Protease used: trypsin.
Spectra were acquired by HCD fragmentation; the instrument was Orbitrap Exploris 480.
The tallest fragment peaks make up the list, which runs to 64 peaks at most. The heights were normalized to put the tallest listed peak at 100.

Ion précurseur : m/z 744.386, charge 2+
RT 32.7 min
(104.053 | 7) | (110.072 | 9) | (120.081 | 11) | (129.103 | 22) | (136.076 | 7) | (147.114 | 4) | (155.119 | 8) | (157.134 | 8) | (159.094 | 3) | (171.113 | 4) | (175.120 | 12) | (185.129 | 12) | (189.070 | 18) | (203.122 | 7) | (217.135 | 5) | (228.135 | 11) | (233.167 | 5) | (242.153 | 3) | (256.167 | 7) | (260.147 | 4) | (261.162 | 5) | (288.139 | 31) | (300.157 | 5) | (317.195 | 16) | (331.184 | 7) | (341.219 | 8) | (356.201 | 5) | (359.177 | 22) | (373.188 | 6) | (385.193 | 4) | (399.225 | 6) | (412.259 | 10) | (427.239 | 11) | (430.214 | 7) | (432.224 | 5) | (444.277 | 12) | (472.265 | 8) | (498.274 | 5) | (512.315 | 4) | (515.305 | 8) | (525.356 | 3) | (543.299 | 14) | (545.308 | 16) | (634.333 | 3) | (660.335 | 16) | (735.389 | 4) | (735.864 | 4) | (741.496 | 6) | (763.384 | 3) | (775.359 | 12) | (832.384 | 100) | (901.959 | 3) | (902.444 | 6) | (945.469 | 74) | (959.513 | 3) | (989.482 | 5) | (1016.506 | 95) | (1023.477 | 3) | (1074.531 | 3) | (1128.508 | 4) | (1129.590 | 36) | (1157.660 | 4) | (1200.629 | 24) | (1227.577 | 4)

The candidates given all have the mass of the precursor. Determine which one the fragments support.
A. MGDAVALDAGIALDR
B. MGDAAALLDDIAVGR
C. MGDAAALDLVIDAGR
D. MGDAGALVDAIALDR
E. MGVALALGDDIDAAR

E, MGVALALGDDIDAAR. The matched b and y ions number 3 for A, 2 for B, 2 for C, 2 for D and 16 for E.

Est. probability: 99%
Annotation: 175.120 = y1; 317.195 = y3; 432.224 = y4; 545.308 = y5; 660.335 = y6; 775.359 = y7; 832.384 = y8; 945.469 = y9; 1016.506 = y10; 1129.590 = y11; 1200.629 = y12; 189.070 = b2; 288.139 = b3; 359.177 = b4; 472.265 = b5; 543.299 = b6; 260.147 = a3; 331.184 = a4; 515.305 = a6; 735.864 = precursor-NH3 2+; 157.134 = int AL-CO; 171.113 = int VA; 185.129 = int AL; 228.135 = int GVA; 242.153 = int ALG; 256.167 = int ALA; 300.157 = int IDA; 341.219 = int GVAL; 104.053 = immonium M